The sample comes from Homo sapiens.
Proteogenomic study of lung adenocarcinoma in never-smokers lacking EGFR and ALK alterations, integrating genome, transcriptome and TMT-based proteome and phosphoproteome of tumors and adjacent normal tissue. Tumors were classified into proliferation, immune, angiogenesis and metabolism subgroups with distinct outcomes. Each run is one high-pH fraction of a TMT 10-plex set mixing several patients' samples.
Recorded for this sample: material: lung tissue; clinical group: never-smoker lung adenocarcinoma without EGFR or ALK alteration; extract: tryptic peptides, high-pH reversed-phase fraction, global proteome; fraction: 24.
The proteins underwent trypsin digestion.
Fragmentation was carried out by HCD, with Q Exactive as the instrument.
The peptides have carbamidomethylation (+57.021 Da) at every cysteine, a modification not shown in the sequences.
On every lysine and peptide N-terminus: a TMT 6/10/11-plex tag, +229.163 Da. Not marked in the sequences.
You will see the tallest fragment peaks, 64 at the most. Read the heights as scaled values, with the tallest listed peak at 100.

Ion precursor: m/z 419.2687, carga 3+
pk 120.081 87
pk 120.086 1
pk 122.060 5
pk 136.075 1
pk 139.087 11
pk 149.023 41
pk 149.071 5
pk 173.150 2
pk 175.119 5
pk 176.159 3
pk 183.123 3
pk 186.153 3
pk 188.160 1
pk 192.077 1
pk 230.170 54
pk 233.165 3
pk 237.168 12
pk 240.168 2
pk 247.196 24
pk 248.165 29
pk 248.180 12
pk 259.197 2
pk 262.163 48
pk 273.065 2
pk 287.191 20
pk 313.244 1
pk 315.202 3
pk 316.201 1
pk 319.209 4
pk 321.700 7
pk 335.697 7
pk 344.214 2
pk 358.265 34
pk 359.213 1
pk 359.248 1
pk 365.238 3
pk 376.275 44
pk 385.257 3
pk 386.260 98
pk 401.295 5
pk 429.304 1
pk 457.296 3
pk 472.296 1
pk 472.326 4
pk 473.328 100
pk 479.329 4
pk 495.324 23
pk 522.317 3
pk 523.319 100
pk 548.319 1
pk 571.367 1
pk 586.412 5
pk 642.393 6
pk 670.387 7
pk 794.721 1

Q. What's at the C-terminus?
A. The residue is lysine (K).

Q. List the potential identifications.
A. GVHFLPK
Confidence in the match: 0.98
Other possibilities: none in contention

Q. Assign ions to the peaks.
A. 376.275 = y1, 473.328 = y2, 237.168 = y2^2, 586.412 = y3, 287.191 = b1, 386.260 = b2, 523.319 = b3, 262.163 = b3^2, 670.387 = b4, 335.697 = b4^2, 359.248 = y1-NH3, 259.197 = a1, 358.265 = a2, 495.324 = a3, 642.393 = a4, 120.081 = F immonium, 230.170 = intact tag

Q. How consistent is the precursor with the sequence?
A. Calculated m/z 419.2691 implies an error of -0.9 ppm.

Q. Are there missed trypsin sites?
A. There are none.

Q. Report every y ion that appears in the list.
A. y1, y2 and y3.